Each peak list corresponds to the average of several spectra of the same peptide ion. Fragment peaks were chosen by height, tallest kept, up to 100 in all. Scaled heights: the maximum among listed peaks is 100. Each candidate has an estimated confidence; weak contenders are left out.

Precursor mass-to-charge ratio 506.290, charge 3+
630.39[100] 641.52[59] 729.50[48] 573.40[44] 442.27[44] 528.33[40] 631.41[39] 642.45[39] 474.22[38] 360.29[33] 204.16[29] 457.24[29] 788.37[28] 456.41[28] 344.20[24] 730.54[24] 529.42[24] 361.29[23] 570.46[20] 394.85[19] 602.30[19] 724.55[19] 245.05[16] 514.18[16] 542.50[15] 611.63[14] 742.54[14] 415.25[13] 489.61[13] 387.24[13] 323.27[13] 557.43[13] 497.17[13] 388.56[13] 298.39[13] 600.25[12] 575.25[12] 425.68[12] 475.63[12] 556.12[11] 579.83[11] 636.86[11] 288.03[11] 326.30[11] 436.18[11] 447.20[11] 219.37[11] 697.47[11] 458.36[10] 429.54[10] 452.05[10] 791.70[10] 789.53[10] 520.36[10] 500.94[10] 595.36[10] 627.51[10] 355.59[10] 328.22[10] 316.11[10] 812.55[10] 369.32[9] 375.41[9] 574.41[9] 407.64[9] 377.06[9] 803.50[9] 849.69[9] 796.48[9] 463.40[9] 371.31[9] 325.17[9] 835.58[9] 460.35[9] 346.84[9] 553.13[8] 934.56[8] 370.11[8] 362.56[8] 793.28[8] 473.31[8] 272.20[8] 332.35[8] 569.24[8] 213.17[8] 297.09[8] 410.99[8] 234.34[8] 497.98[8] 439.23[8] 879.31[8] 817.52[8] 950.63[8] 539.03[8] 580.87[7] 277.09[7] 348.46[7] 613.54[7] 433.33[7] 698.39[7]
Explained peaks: 204.16 y2 | 360.29 y4 | 474.22 y5 | 573.40 y6 | 630.39 y7 | 729.50 y8 | 439.23 y9²⁺ | 415.25 b4 | 528.33 b5 | 641.52 b6 | 788.37 b7 | 394.85 b7²⁺ | 457.24 y5-NH3 | 316.11 b3 or y7²⁺ | 458.36 y5-NH3 13C | 574.41 y6 13C | 631.41 y7 13C | 730.54 y8 13C | 789.53 b7 13C
First choice: APFVILM(ox)VGVNGVGK [almost certain, 99%]
Theoretical neutral mass: 1515.8483 Da; Matched intensity: 38%; Protein's organism: Escherichia coli; Stretches of unproven order: A1-V4, G12-V13, G14-K15

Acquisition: Sample species: Escherichia coli. Frag. method: HCD. Expect fragment mass errors of up to 0.5 m/z.